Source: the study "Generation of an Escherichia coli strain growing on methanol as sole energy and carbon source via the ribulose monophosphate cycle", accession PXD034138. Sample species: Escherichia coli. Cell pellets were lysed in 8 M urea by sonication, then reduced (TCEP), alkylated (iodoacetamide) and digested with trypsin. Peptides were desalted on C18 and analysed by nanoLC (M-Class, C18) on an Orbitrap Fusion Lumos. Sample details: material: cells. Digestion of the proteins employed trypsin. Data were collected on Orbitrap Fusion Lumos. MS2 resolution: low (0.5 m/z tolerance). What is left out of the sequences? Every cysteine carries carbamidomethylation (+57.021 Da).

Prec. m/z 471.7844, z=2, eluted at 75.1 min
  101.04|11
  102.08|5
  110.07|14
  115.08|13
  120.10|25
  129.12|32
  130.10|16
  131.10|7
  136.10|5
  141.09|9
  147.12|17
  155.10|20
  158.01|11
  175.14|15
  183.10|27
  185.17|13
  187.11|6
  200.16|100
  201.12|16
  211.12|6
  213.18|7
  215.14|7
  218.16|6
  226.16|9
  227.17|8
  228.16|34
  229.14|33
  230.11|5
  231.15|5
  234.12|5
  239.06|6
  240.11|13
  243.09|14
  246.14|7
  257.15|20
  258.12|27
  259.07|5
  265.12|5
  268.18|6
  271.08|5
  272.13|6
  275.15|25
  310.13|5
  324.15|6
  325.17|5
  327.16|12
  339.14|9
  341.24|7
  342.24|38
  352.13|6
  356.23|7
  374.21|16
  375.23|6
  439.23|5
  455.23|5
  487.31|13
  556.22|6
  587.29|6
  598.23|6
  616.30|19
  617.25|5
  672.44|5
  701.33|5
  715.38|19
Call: NLVELVQK
How sure: 99%
Monoisotopic mass: 941.5546 Da; Intensity explained: 44%; Backbone bonds with an ion: 6 of 7; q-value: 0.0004
Fragment annotation: 129.12 y1-H2O, 147.12 y1, 200.16 a2, 211.12 b2-NH3, 228.16 b2, 257.15 y2-H2O, 258.12 y2-NH3, 275.15 y2, 310.13 b3-NH3, 327.16 b3, 356.23 y3-H2O, 374.21 y3, 375.23 y3 isotope, 439.23 b4-NH3, 487.31 y4, 616.30 y5, 617.25 y5 isotope, 715.38 y6